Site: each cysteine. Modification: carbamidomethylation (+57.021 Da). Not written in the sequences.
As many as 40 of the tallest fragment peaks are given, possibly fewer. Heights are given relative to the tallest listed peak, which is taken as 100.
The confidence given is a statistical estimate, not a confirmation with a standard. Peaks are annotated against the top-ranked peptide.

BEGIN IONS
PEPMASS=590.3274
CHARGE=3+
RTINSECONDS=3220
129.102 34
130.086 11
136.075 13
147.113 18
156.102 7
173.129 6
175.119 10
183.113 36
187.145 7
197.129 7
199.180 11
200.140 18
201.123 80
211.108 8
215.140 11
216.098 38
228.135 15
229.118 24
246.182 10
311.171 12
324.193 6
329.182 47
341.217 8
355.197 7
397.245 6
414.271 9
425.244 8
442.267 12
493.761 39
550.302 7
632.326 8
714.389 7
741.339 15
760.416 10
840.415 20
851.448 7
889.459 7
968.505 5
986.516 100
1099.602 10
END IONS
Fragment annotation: 147.113 y1+ +K | 246.182 y2+ +V | 632.326 y5+ +QEE | 760.416 y6+ +K | 889.459 y7+ +E | 986.516 y8+ +P | 493.761 y8++ | 1099.602 y9+ +I | 550.302 y9++ | 714.389 y12++ +TNL | 229.118 b2+ +EV | 129.102 y1-H2O+ | 130.086 y1-NH3+ | 968.505 y8-H2O+ | 211.108 b2-H2O+ | 324.193 b3-H2O+ | 425.244 b4-H2O+ | 201.123 a2+ | 187.145 internal-LT-CO | 197.129 internal-LT-H2O | 200.140 internal-NL-CO | 215.140 internal-LT | 216.098 internal-TN | 228.135 internal-NL | 311.171 internal-LTN-H2O | 329.182 internal-LTN | 341.217 internal-NLI | 355.197 internal-PEK | 442.267 internal-LTNL | 741.339 internal-PEKQEE
Peptide call: EVLTNLIPEKQEEVK (confidence 99%)
Modified residues: none | Calculated mass: 1767.9618 Da | Precursor error: -0.8 ppm | Intensity explained: 83% | Residues whose order the peaks leave open: E1-V2, T4-L6, Q11-E13

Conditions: Source species: Dreissena polymorpha. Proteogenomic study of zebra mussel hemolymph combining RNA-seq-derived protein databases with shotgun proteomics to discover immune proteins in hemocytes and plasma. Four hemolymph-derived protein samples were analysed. The digestion used trypsin. Instrument of acquisition: Q Exactive.